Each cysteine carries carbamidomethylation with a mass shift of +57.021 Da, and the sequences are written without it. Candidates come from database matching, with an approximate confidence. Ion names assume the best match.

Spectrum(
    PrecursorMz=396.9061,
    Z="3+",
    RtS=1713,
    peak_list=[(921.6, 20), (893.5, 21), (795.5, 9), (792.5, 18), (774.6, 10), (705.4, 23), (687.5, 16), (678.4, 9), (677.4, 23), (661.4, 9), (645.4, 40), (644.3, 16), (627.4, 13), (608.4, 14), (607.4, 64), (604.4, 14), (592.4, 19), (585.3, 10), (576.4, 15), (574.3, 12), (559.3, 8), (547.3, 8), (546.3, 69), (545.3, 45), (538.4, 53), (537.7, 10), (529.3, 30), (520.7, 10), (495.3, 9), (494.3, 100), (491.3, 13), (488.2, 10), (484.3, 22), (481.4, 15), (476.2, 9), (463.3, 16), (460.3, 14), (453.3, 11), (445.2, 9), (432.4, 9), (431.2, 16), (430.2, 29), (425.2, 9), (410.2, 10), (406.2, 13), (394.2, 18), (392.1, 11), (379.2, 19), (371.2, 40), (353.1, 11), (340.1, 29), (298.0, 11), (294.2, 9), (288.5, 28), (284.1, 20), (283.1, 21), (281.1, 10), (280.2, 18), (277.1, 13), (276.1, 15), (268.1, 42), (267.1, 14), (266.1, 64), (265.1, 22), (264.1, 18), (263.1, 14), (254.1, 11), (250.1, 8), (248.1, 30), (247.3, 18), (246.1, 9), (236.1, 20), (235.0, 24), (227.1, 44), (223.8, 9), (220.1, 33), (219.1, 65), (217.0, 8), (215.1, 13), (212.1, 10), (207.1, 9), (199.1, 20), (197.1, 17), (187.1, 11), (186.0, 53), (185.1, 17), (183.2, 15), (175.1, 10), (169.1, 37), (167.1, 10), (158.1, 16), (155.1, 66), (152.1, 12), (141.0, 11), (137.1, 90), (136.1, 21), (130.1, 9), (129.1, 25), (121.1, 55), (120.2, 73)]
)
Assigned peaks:
- 155.1: y1+ +K[Label:13C(6)15N(2)]
- 371.2: y3+ +SE
- 484.3: y4+ +L
- 585.3: y5+ +T
- 795.5: y7+ +PL
- 481.4: y8++ +R[Label:13C(6)15N(4)]
- 538.4: y9++ +N
- 394.2: b3+ +LNR[Label:13C(6)15N(4)]
- 491.3: b4+ +P
- 604.4: b5+ +L
- 705.4: b6+ +T
- 453.3: b8++ +LS
- 137.1: y1-H2O+
What it could be:
#1 LNR[Label:13C(6)15N(4)]PLTLSEK[Label:13C(6)15N(2)], very high
Molecular formula: C39[13C]12H91N9[15N]6O16
Precursor error: -2.4 ppm
Explained intensity: 17%
Bonds covered: 9 of 9
Source protein: Aconitate hydratase, mitochondrial (ACO2, Q99798)
Protein positions: 59-68
Taxon: Homo sapiens
Measured neutral mass: 1187.696 Da

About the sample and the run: Sample source (organism): Homo sapiens. Conditions of this sample: strain: HEK293 Flp-In T-REx; material: whole cell lysate; medium: SILAC DMEM high glucose with 10% dialyzed FBS; time: 72 h after siRNA transfection; silac mix: TRABD siRNA versus non-targeting siRNA. Proteins were cut into peptides with trypsin. The mass spectrometer used was Orbitrap Ascend, with HCD as the fragmentation method. The fragment scans are low resolution (about ±0.5 m/z).